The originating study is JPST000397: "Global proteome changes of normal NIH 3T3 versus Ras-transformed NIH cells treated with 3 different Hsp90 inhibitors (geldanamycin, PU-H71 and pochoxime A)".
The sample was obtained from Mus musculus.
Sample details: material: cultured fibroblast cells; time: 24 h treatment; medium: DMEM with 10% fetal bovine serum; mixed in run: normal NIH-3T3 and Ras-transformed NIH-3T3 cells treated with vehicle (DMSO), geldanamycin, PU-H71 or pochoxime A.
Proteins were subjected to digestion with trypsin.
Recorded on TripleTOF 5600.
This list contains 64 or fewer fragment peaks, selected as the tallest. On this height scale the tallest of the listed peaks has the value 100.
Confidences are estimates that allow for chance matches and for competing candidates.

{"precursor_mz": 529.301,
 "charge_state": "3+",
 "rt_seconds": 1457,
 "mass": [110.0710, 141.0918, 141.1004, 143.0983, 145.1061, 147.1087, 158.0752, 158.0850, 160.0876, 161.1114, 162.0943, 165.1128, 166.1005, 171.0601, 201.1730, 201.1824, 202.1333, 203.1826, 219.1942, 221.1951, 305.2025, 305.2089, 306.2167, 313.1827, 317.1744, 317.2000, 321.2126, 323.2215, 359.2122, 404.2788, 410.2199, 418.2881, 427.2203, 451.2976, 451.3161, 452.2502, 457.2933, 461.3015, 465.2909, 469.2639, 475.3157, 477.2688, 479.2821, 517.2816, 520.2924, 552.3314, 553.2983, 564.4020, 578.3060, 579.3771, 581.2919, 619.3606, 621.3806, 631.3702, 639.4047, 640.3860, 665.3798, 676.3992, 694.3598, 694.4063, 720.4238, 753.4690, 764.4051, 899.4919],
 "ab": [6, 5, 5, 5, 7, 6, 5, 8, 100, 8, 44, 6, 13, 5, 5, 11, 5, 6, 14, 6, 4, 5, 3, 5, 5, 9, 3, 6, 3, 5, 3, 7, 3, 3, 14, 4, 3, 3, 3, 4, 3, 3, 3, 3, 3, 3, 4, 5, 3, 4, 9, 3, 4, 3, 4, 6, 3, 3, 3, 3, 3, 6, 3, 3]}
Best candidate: (+304.21)-M(+15.99)EIQEAIK(+304.21)
Assignment confidence: toss-up
Alternative assignments: -
Observed mass: 1584.881 Da
Interpreted peaks:
y1 451.3161
b1 452.2502
a2 553.2983
y2 564.4020
b2 581.2919